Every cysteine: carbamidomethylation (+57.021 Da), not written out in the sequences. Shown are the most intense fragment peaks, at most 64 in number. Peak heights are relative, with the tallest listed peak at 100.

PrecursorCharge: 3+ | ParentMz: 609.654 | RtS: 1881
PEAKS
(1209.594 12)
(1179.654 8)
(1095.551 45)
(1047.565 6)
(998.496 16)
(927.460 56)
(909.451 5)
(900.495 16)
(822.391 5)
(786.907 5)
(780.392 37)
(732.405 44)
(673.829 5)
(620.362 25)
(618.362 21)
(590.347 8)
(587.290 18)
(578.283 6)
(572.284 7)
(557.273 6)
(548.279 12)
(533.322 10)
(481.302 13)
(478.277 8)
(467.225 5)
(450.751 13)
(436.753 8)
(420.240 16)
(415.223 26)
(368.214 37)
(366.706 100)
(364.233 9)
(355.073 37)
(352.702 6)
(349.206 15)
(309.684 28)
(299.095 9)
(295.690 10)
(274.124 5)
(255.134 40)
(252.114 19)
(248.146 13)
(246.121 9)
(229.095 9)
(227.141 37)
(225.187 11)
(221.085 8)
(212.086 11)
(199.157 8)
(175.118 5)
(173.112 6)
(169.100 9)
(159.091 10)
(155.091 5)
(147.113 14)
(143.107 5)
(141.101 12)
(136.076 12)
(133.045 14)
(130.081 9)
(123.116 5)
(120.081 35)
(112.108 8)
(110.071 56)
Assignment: [Delta:H(2)C(2)]-VELLHNPAFCSLATTK
Conf.: fair
Observed mass: 1825.940 Da
Assignments: 147.113 (y1) | 349.206 (y3) | 620.362 (y6) | 780.392 (y7) | 927.460 (y8) | 998.496 (y9) | 1095.551 (y10) | 548.279 (y10²⁺) | 1209.594 (y11) | 673.829 (y12²⁺) | 786.907 (y14²⁺) | 255.134 (b2) | 368.214 (b3) | 481.302 (b4) | 618.362 (b5) | 309.684 (b5²⁺) | 732.405 (b6) | 366.706 (b6²⁺) | 900.495 (b8) | 450.751 (b8²⁺) | 1047.565 (b9) | 909.451 (y8-H2O) | 227.141 (a2) | 364.233 (int. LLH) | 478.277 (int. LLHN) | 110.071 (immonium H) | 120.081 (immonium F)

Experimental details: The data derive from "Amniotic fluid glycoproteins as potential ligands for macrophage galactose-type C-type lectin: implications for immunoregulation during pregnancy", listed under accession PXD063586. Species: Homo sapiens. The study tests whether human amniotic fluid glycoproteins bind the macrophage galactose-type C-type lectin (MGL, CLEC10A), a possible immunoregulatory route during pregnancy. Amniotic fluid proteins were isolated by MGL pull-down and by the GalNAc-binding lectins WFL and VVL, and identified by LC-MS/MS. MGL-isolated proteins were also separated by gel into fractions. Sample conditions: material: amniotic fluid. Digestion: trypsin. Source instrument: Orbitrap Exploris 480.